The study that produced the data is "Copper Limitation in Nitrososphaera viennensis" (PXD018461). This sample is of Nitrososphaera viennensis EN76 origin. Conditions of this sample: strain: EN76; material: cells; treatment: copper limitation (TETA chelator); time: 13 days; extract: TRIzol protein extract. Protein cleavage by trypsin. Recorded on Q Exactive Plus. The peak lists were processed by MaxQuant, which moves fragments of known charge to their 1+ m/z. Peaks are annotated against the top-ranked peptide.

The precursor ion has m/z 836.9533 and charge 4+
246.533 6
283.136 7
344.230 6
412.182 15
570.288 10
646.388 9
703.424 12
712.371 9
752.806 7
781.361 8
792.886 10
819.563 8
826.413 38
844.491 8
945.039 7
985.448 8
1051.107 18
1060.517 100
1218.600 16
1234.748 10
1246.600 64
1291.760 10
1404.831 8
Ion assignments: {"y11": 1234.748, "y12 +G": 1291.760, "y12++": 646.388, "y13 +L": 1404.831, "b6": 712.371, "b7 +N": 826.413, "b9 +YA": 1060.517, "b10 +W": 1246.600, "a10": 1218.600, "internal PNAE": 412.182}
Call: (carb)-NLRADVNYAWPNAEIAVLGPEAAVTIIHRK
Confidence in the match: 0.35
Observed mass: 3343.784 Da